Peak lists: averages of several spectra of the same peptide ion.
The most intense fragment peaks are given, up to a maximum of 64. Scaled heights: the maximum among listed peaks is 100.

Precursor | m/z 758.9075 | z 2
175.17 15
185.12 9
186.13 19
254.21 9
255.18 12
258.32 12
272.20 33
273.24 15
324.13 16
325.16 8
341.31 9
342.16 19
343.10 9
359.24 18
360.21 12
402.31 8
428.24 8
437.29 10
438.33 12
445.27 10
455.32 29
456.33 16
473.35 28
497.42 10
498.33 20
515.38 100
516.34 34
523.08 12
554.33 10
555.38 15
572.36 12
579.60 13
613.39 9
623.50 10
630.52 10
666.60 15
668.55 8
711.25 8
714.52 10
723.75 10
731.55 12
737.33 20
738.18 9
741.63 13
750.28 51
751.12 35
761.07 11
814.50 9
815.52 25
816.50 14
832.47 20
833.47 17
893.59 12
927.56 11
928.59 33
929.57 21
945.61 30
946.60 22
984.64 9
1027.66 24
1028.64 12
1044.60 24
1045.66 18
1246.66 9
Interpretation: ANSSLVLTTDSRPR [0.99]
Molecular formula: C62H109N21O23
Monoisotopic mass: 1515.8005 Da
Bond coverage: 11 of 13
Peak assignments: y1 = 175.17, b2 = 186.13, y2-H2O = 254.21, b3-H2O or y2-NH3 = 255.18, y2 = 272.20, b4-H2O = 342.16, b4 = 360.21, y3 = 428.24, a5 = 445.27, b5-H2O = 455.32, b5 or y8(2+) = 473.35, y4-NH3 = 498.33, y4 = 515.38, y4 M+1 = 516.34, y9(2+) = 523.08, b6-H2O = 554.33, b6-NH3 = 555.38, b6 = 572.36, y10(2+) = 579.60, y5-NH3 = 613.39, y5 = 630.52, y12(2+) = 666.60, y6 = 731.55, precursor-H2O(2+) = 750.28, y7-H2O = 814.50, y7 = 832.47, y8-H2O = 927.56, y8 = 945.61, y8 M+1 = 946.60, b10-H2O = 984.64, y9 = 1044.60, y9 M+1 = 1045.66

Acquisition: Sample origin: Zea mays. For these spectra the fragmentation method was HCD. Fragment masses are of low resolution, good to about 0.5 m/z.